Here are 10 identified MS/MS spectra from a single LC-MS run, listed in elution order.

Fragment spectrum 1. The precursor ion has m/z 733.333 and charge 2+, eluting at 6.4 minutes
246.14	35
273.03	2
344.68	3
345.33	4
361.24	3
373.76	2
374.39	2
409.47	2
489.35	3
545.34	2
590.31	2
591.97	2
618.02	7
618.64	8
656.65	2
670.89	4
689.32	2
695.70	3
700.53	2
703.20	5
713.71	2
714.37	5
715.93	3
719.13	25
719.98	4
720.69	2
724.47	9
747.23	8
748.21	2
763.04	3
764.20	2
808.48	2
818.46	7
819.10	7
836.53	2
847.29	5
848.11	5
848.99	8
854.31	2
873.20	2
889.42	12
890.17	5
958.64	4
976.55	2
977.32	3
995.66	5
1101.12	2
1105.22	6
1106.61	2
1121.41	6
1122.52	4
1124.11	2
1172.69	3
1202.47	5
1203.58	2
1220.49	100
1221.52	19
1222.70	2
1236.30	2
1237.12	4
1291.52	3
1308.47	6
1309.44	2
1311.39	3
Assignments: 246.14 -> y2, 345.33 -> b1, 361.24 -> y3, 590.31 -> a4, 719.13 -> y7, 719.98 -> y7 13C, 724.47 -> parent-H2O²⁺, 747.23 -> b5, 748.21 -> b5 13C, 818.46 -> b6, 889.42 -> b7, 977.32 -> y9, 1121.41 -> y11, 1122.52 -> y11 13C, 1202.47 -> b10-H2O, 1203.58 -> b10-H2O 13C, 1220.49 -> b10, 1221.52 -> b10 13C, 1291.52 -> b11
Sequence: (+229.16)-DGSEEAASEDAR
Probability: 99%
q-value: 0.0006; Order not fixed by the main ion series: G2-S3, S8-E9

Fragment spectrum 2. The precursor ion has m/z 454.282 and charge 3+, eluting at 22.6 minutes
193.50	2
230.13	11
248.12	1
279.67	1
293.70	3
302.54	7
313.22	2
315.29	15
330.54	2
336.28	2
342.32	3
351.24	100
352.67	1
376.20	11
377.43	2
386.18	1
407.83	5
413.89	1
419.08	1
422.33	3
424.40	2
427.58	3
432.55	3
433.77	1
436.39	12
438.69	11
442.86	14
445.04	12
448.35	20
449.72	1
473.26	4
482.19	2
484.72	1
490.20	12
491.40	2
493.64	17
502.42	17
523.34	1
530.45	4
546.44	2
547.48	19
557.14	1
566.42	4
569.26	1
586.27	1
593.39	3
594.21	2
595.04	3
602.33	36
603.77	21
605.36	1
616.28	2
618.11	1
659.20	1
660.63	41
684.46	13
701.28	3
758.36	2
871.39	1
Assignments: 293.70 -> b3²⁺, 342.32 -> b4-H2O²⁺, 351.24 -> b4²⁺, 376.20 -> y1, 407.83 -> b5²⁺, 436.39 -> b6²⁺, 448.35 -> parent-H2O³⁺, 473.26 -> y2-NH3, 490.20 -> y2, 491.40 -> y2 13C, 493.64 -> b7²⁺, 530.45 -> y3-NH3, 547.48 -> y3, 660.63 -> y4, 684.46 -> b4-NH3, 701.28 -> b4
Sequence: (+229.16)-RISDLGNK(+229.16)
Probability: 99%
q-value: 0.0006; Order not fixed by the main ion series: R1-S3

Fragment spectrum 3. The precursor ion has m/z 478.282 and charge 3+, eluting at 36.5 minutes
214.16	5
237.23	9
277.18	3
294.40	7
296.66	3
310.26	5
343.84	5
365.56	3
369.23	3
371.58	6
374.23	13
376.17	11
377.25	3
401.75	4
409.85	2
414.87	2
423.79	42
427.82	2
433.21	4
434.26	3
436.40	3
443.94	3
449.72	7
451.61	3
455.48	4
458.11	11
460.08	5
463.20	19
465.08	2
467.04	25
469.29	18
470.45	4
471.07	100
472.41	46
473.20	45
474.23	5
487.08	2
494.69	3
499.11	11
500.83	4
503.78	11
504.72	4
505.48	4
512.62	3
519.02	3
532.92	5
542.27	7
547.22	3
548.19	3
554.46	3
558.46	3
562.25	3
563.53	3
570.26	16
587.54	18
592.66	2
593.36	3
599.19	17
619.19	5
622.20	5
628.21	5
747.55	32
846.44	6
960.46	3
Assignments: 237.23 -> y2²⁺, 343.84 -> y4²⁺, 374.23 -> b5²⁺, 376.17 -> y1, 423.79 -> b6²⁺, 463.20 -> a2, 548.19 -> b3, 570.26 -> y3-NH3, 587.54 -> y3, 619.19 -> b4, 747.55 -> b5, 846.44 -> b6, 960.46 -> b7
Sequence: (+229.16)-FNGAQVNPK(+229.16)
Probability: 99%
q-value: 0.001; Order not fixed by the main ion series: F1-G3

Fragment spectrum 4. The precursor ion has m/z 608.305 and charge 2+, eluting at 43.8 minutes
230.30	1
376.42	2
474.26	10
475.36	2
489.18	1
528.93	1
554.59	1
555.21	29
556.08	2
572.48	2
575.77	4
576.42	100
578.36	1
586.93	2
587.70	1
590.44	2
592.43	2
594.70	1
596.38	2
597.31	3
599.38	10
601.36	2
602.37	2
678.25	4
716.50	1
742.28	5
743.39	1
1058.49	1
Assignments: 474.26 -> y3, 475.36 -> y3 13C, 742.28 -> b4, 743.39 -> b4 13C
Sequence: (+229.16)-M(+15.99)SYDLWR
Probability: 90%
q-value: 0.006; Order not fixed by the main ion series: M1-D4, L5-R7

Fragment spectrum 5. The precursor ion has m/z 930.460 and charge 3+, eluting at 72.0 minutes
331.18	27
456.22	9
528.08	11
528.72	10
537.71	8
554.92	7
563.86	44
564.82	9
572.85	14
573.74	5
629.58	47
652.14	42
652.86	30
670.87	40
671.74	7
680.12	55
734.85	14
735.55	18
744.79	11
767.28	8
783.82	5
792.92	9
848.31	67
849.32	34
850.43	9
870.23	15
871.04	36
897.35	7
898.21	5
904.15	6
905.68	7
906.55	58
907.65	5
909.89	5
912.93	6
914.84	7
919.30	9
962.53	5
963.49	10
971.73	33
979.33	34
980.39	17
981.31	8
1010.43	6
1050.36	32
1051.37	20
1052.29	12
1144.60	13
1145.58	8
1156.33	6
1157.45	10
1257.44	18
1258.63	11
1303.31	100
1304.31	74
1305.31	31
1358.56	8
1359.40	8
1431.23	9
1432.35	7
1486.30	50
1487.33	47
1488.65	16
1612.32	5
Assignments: 331.18 -> b1, 572.85 -> b9²⁺, 652.14 -> y13²⁺, 734.85 -> b12-H2O²⁺, 767.28 -> y15²⁺, 848.31 -> y8, 849.32 -> y8 13C, 870.23 -> b15²⁺, 962.53 -> b17-H2O²⁺, 971.73 -> b17²⁺, 979.33 -> y9, 980.39 -> y9 13C, 1050.36 -> y10, 1051.37 -> y10 13C, 1144.60 -> b9, 1145.58 -> b9 13C, 1358.56 -> b11, 1359.40 -> b11 13C
Sequence: (+229.16)-TPPPSYNSALTQPGVAMPTSGDSER
Probability: 90%
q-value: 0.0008; Order not fixed by the main ion series: P2-A9, P13-V15, P18-R25

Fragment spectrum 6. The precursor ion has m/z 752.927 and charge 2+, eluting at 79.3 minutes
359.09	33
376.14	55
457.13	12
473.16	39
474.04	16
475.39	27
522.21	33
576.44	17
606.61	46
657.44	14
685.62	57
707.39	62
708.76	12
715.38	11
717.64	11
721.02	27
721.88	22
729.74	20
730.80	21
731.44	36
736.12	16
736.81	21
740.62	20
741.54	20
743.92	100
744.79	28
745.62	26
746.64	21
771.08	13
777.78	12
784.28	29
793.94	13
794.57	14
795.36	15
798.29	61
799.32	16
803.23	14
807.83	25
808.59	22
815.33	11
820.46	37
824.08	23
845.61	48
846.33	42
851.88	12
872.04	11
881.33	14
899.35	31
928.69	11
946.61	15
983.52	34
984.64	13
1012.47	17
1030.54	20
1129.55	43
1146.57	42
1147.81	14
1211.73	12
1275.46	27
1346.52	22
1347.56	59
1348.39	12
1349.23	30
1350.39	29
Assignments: 359.09 -> b1, 376.14 -> y1, 475.39 -> y2, 522.21 -> b2, 606.61 -> y3, 657.44 -> a3, 707.39 -> y4, 743.92 -> parent-H2O²⁺, 798.29 -> b4, 799.32 -> b4 13C, 820.46 -> y5, 881.33 -> b5-H2O, 899.35 -> b5, 983.52 -> y6, 984.64 -> y6 13C, 1012.47 -> b6-H2O, 1030.54 -> b6, 1129.55 -> b7, 1146.57 -> y7
Sequence: (+229.16)-EYYITMVK(+229.16)
Probability: 99%
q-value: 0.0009; Order not fixed by the main ion series: none

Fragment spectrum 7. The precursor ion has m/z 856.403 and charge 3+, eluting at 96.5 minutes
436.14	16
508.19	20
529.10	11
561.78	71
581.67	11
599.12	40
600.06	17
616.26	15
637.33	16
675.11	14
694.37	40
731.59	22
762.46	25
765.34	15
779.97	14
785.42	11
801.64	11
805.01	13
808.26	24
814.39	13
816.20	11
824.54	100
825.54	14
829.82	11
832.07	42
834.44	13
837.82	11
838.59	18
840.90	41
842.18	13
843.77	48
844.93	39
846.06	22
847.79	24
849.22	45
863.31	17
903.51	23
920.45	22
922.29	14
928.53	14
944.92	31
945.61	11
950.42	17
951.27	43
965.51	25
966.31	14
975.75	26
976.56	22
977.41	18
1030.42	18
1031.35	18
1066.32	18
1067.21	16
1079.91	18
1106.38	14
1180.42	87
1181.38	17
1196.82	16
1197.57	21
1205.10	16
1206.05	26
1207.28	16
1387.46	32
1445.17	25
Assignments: 436.14 -> y3, 529.10 -> b3, 599.12 -> y4, 600.06 -> y4 13C, 616.26 -> b4, 694.37 -> y12²⁺, 731.59 -> b12²⁺, 762.46 -> y5, 779.97 -> b13-H2O²⁺, 824.54 -> b14²⁺, 849.22 -> y6, 863.31 -> b6, 903.51 -> b16²⁺, 920.45 -> y7, 1066.32 -> b18²⁺, 1106.38 -> y9, 1180.42 -> b9, 1181.38 -> b9 13C, 1196.82 -> b20²⁺, 1387.46 -> y12
Sequence: (+229.16)-DLASSC(+57.02)TSEPALDAASYYNFR
Probability: 99%
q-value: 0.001; Order not fixed by the main ion series: D1-A3, S5-C6, T7-E9, P10-L12, D13-A14, N19-F20

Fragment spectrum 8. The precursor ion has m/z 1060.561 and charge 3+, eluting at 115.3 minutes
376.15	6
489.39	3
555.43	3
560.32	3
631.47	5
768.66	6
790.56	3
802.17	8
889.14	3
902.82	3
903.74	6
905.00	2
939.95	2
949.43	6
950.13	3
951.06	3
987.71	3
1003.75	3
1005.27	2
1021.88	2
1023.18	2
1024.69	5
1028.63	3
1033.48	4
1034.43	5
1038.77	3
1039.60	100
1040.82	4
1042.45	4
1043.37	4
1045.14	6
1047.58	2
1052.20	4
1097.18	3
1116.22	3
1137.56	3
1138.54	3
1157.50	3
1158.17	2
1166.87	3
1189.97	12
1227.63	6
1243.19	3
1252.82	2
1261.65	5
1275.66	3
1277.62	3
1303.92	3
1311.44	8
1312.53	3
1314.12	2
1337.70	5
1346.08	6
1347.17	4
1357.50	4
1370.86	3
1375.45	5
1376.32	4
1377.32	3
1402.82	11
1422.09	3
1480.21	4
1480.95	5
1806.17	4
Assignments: 376.15 -> y1, 489.39 -> y2, 560.32 -> y3, 631.47 -> y4, 768.66 -> y5, 949.43 -> b7, 1024.69 -> y7, 1116.22 -> y18²⁺, 1137.56 -> y8, 1157.50 -> b9-H2O, 1189.97 -> y19²⁺, 1311.44 -> y21²⁺, 1402.82 -> b24²⁺
Sequence: (+229.16)-AVASEDM(+15.99)PESLPEAEQLLQQHAAIK(+229.16)
Probability: 90%
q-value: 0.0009; Order not fixed by the main ion series: A1-S4, E5-D6, P8-L17

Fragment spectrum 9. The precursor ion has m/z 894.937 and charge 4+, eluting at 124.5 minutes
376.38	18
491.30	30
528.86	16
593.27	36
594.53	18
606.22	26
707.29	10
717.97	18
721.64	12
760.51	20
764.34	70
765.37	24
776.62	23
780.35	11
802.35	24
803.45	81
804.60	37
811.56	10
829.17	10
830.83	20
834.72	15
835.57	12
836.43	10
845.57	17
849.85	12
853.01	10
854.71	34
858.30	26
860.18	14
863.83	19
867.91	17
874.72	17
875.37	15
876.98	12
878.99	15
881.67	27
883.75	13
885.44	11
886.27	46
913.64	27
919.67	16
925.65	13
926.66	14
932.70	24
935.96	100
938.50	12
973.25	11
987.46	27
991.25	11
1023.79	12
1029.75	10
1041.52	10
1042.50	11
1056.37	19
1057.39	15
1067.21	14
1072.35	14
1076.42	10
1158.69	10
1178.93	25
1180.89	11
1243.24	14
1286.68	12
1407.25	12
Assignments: 491.30 -> y2, 528.86 -> y7²⁺, 593.27 -> b3, 606.22 -> y3, 707.29 -> y4, 717.97 -> y11²⁺, 764.34 -> y5, 765.37 -> y5 13C, 803.45 -> b5, 804.60 -> b5 13C, 854.71 -> y14²⁺, 875.37 -> y6-H2O, 878.99 -> b14²⁺, 926.66 -> b15-H2O²⁺, 935.96 -> b15²⁺, 987.46 -> b7, 1056.37 -> y7, 1057.39 -> y7 13C, 1076.42 -> y18²⁺, 1407.25 -> b24²⁺
Sequence: (+229.16)-YTVPLPSPVQDSENLSGESGSFYEGTDDK(+229.16)
Probability: 90%
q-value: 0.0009; Order not fixed by the main ion series: Y1-V3, P4-L5, P6-S7, P8-D11, S12-N14, S16-E18, S19-F22, Y23-E24, D28-K29

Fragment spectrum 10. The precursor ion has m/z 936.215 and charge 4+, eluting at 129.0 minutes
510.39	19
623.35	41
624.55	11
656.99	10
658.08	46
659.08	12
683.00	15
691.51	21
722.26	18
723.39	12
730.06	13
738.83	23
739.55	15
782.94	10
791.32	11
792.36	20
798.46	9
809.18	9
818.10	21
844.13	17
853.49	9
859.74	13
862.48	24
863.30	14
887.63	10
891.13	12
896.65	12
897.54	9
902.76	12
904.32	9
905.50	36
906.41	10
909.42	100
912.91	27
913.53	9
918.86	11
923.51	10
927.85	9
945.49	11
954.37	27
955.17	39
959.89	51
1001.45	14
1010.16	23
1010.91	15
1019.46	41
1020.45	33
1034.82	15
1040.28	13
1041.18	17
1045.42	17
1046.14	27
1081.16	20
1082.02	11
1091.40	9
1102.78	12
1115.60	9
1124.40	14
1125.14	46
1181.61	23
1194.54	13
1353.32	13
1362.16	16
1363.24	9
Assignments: 510.39 -> y8²⁺, 623.35 -> y4, 722.26 -> y5, 792.36 -> b6, 862.48 -> b16²⁺, 905.50 -> b7, 906.41 -> b7 13C, 909.42 -> y15²⁺, 912.91 -> b17²⁺, 959.89 -> y16²⁺, 1010.16 -> y17²⁺, 1019.46 -> y8, 1020.45 -> y8 13C, 1045.42 -> y18²⁺, 1081.16 -> y19²⁺, 1124.40 -> y20²⁺, 1362.16 -> b25²⁺
Sequence: (+229.16)-AESTSSISSTNSLSAATTPTVENEQPSLVWFDR
Probability: 90%
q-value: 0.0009; Order not fixed by the main ion series: A1-S6, S8-L13, P19-Q25, P26-L28, W30-R33

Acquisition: Organisms in this study: Homo sapiens and Mus musculus. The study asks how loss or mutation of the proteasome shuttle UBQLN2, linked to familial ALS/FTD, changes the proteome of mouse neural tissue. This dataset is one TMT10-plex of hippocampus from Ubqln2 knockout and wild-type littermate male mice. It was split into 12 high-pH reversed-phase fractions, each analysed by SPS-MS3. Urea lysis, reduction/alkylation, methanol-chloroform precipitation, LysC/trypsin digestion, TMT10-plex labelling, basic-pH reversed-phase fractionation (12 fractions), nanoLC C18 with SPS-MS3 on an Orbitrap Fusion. The sample: material: hippocampus; tmt channels: Ubqln2 knockout and wild type littermates mixed; method: TMT10-plex SPS-MS3, Orbitrap Fusion; fraction: 1. The proteins had been digested by trypsin. Note that fragmentation was by CID. Fragments were measured at unit resolution, so match them within 0.5 m/z.